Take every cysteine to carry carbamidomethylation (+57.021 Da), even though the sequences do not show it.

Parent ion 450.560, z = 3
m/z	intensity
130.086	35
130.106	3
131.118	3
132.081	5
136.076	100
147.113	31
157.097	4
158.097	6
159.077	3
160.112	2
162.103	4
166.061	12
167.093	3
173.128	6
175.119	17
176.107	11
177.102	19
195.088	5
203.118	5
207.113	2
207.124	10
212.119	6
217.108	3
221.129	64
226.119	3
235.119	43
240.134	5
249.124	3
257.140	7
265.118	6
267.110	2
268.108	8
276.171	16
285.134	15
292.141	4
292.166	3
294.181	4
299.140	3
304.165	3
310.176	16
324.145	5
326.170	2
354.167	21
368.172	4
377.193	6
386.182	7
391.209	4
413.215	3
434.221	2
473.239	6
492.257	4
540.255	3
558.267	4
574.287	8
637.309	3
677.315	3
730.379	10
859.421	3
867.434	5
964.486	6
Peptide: TFHPHGVTYYK
Probability: 0.99
Matched intensity: 67% | Backbone bonds with an ion: 9 of 10 | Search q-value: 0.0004 | Protein: Ceruloplasmin (CP, F6PQ46) | Neutral mass: 1348.658 Da | Termini: one end was not made by the enzyme | Order not fixed by the main ion series: T1-F2
Peak labels: 130.09 y1-NH3, 136.08 immonium Y, 147.11 y1, 157.10 internal-GV, 167.09 internal-HG-CO, 195.09 internal-HG, 207.12 internal-HP-CO, 221.13 a2, 235.12 internal-HP, 249.12 b2, 257.14 internal-FH-CO, 265.12 internal-TY, 285.13 internal-FH, 292.14 internal-PHG, 292.17 y2-H2O, 310.18 y2, 368.17 b3-H2O, 386.18 b3, 391.21 internal-PHGV, 434.22 y7++, 473.24 y3, 492.26 internal-PHGVT, 574.29 y4, 677.32 b6, 730.38 y6, 859.42 b8-H2O, 867.43 y7, 964.49 y8

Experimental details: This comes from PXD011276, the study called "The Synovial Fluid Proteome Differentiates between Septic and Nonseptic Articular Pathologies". Source organism: Equus caballus. Sample details: material: synovial fluid; health: osteoarthritis; extract: ProteoMiner low-abundance protein enrichment, on-bead tryptic digest. Cleaved with trypsin. The mass spectrometer was Q Exactive.